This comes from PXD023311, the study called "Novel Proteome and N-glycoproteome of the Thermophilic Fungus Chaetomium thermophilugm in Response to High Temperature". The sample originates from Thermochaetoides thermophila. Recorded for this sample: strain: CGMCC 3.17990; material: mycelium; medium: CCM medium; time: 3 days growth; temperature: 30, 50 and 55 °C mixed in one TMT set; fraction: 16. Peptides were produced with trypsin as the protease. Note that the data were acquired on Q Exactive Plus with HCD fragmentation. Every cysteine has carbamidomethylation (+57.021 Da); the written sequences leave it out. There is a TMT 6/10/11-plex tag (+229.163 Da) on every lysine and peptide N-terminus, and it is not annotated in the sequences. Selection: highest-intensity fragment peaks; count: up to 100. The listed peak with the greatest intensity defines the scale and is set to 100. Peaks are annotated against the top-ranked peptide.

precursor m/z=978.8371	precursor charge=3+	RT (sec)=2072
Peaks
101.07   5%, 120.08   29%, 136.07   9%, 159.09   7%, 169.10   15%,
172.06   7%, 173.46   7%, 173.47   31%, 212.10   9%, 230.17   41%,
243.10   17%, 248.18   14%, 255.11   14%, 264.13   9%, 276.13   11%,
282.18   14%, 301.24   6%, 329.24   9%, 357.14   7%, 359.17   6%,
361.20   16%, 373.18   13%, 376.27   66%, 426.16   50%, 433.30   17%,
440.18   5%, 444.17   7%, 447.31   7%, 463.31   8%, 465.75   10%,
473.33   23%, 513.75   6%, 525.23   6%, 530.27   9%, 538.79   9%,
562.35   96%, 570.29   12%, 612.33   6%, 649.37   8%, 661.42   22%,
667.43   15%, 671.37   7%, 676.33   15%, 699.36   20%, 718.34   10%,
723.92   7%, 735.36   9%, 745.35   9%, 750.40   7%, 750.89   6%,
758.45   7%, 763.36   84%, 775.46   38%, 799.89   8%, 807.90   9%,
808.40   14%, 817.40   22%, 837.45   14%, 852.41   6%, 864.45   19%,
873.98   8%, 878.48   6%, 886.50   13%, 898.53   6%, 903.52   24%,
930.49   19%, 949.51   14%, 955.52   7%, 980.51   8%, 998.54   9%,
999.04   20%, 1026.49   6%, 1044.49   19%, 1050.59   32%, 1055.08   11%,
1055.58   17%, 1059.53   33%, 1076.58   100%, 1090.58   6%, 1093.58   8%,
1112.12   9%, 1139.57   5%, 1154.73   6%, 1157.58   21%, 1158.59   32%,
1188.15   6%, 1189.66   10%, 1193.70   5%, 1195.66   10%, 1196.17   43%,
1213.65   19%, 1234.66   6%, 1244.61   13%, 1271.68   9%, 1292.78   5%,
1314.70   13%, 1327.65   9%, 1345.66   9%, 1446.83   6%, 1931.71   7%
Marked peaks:
376.27	y(1) +K
562.35	y(2) +W
661.42	y(3) +V
775.46	y(4) +N
903.52	y(5) +Q
1050.59	y(6) +F
1213.65	y(7) +Y
1314.70	y(8) +T
676.33	b(4)
763.36	b(5) +S
1044.49	b(8) +PPS
1157.58	b(9) +L
1244.61	b(10) +S
1345.66	b(11) +T
886.50	y(5)-NH3
980.51	y(14)-H2O++
612.33	b(4)-CH4SO
699.36	b(5)-CH4SO
745.35	b(5)-H2O
1026.49	b(8)-H2O
1093.58	b(9)-CH4SO
1139.57	b(9)-H2O
1327.65	b(11)-H2O
735.36	a(5)
101.07	immonium Q
120.08	immonium F
136.07	immonium Y
159.09	immonium W
230.17	whole tag
Candidate peptides:
1. GQNM[Oxidation]SPPSLSTFQTYFQNVWK - 0.90
Chemical formula: C128[13C]8H202N30[15N]2O38S; Calculated mass: 2933.4788 Da; Bond coverage: 14 of 20; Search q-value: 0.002; Source protein: ATP synthase-like protein (CTHT_0058350, G0SCT4); Species: Chaetomium thermophilum; Order taken from the database: G1-M4, P6-S8, F12-Q13